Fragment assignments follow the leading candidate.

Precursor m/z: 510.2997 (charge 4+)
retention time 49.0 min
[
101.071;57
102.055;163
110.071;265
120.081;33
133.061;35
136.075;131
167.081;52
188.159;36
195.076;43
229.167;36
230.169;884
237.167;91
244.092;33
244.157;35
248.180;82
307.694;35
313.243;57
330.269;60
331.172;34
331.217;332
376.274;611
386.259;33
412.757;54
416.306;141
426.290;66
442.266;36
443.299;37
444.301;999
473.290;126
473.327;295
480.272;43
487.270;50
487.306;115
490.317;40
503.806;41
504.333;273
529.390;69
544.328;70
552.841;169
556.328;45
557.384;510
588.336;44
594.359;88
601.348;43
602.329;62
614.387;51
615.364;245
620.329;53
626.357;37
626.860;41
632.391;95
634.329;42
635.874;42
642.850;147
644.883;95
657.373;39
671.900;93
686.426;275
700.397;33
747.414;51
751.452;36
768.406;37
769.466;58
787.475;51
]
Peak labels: immonium Q (101.071); immonium E (102.055); whole tag (230.169); int(DQ) (244.092); y2-NH3^2 (244.157); b1 (331.217); y1 (376.274); a2 (416.306); b2-H2O (426.290); b2 (444.301); int(K(+229.16)D) (473.290); y2-NH3 (487.306); y2 (504.333); a3 (529.390); y5-NH3^2 (544.328); y5^2 (552.841); b3 (557.384); y6-CH4SO^2 (594.359); int(K(+229.16)DQ) (601.348); y3-NH3 (615.364); int(M(+15.99)K(+229.16)D) (620.329); y6^2 (626.357); y6^2 iso1 (626.860); y3 (632.391); b4 (686.426); y4 (747.414); b5-H2O (769.466); b5 (787.475)
Interpretation: (+229.16)-TIIETM(+15.99)K(+229.16)DQQK(+229.16)
Est. probability: 0.99
Also possible: none
Mods: a TMT 6/10/11-plex tag on the N-terminus, oxidation on M6, a TMT 6/10/11-plex tag on K7 and a TMT 6/10/11-plex tag on K11 | Formula: C80[13C]12H159N18[15N]3O27S | Monoisotopic mass: 2037.1749 Da | From protein: SH3 domain-containing kinase-binding protein 1 (Sh3kbp1, Q8R550) | Position in protein: 665-675 | Observed mass: 2037.170 Da

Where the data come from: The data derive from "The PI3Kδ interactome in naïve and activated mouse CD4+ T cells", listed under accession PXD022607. The biological source of the sample is Mus musculus. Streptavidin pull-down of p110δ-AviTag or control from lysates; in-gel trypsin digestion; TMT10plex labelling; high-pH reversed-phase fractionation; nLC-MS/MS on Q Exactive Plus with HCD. Sample conditions: material: CD4+ T cell blasts; extract: streptavidin affinity purification; mixed: p110δ-AviTag vs control pull-down, unstimulated vs TCR-stimulated. Protease for the digest: trypsin. Spectra were acquired by HCD fragmentation; the instrument was Q Exactive Plus.